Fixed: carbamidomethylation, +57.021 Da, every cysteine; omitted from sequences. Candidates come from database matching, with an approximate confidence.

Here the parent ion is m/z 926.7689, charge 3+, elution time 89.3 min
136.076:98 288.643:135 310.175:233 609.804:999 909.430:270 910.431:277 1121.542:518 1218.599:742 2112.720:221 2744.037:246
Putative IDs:
  FSKEEIDQM[Oxidation]FAAFPPDVTGNLDYK (0.60)
Neutral mass: 2777.285 Da
Fragment matches: 310.175 -> y2 +YK, 1121.542 -> y10, 1218.599 -> y11 +P, 609.804 -> y11++, 136.076 -> imm(Y)

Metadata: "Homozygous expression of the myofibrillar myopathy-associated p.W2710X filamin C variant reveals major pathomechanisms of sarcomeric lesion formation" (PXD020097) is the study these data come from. Derived from Mus musculus. The study examines homozygous knock-in mice carrying the myofibrillar myopathy-associated filamin C p.W2711X truncation to uncover mechanisms of sarcomeric lesion formation. Type I and type II fibers were laser-microdissected from soleus muscle of homozygous and wild-type mice and compared by label-free spectral-counting proteomics. Laser microdissection of type I and II soleus fiber sarcoplasm; formic acid lysis, reduction/alkylation, tryptic digestion; ~200 ng peptides on UltiMate 3000 nano LC coupled to Q Exactive, label-free DDA; Mascot search, spectral counting. Experimental condition: material: soleus muscle fiber sarcoplasm, laser-microdissected; extract: tryptic digest. Protease: trypsin. The data come from Q Exactive.